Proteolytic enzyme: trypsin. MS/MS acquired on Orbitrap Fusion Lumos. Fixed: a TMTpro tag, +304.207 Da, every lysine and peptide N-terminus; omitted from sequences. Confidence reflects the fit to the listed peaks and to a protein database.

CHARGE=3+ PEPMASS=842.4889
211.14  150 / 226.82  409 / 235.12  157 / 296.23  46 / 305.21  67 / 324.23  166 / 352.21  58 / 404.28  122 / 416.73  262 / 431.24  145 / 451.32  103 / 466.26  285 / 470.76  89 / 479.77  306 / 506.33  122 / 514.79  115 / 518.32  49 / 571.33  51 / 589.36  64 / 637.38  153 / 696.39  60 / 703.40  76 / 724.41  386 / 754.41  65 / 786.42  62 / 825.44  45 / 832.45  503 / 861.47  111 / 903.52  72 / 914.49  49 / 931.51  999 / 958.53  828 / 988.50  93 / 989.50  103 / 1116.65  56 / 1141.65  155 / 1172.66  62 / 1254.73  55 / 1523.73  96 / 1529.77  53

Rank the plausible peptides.
  VNANEVPLIVTIPHSGEK | 99%

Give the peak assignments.
451.32 y_1; 637.38 y_3; 724.41 y_4; 861.47 y_5; 431.24 y_5++; 958.53 y_6; 479.77 y_6++; 1172.66 y_8; 404.28 b_1; 518.32 b_2; 589.36 b_3; 703.40 b_4; 832.45 b_5; 931.51 b_6; 1141.65 b_8; 1254.73 b_9; 470.76 y_6-H2O++; 903.52 y_14-NH3++; 914.49 b_6-NH3; 211.14 int(PL); 235.12 int(PH); 324.23 int(PLI); 305.21 intact tag

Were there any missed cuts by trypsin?
No.

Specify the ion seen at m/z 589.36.
That's b_3 at m/z 589.36, in other words the first 3 residues (VNA), charge 1+.

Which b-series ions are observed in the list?
b1, b2, b3, b4, b5, b6, b8 and b9.

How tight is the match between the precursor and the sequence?
The error is -2.4 ppm, given a calculated m/z of 842.4909.